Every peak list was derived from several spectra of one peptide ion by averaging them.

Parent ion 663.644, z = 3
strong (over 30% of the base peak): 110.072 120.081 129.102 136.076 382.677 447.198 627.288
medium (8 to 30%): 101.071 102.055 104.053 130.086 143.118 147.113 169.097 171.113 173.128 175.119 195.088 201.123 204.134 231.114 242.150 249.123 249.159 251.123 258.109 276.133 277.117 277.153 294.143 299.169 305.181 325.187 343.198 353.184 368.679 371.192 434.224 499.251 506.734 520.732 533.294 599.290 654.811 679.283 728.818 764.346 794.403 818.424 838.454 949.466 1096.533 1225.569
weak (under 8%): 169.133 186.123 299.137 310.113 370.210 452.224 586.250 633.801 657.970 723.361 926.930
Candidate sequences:
1. HGDIFGHEFMGEVVETGK: 99%
PTMs: none; Elemental formula: C88H129N23O28S; Monoisotopic mass: 1987.9098 Da; Intensity explained: 60%; Backbone bonds with an ion: 13 of 17; Source protein: Uncharacterized zinc-type alcohol dehydrogenase-like protein YbdR (ybdR, P77316); Order not fixed by the main ion series: H1-G2, I4-G6, G11-E12
Peak assignments:
E immonium	102.055
M immonium	104.053
H immonium	110.072
F immonium	120.081
y1-H2O	129.102
y1-NH3	130.086
y1	147.113
y2-H2O	186.123
b2	195.088
y2	204.134
internal EF-CO	249.123
internal EF	277.117
y3	305.181
b3	310.113
b7++	382.677
y4	434.224
b8++	447.198
b9++	520.732
y5	533.294
b10++	586.250
a6	599.290
b6	627.288
precursor-NH3+++	657.970
b12++	679.283
b13++	728.818
b7	764.346
y8	818.424
y9	949.466
y10	1096.533
y11	1225.569

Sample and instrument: Taxonomy: Escherichia coli. Peptides were fragmented with HCD.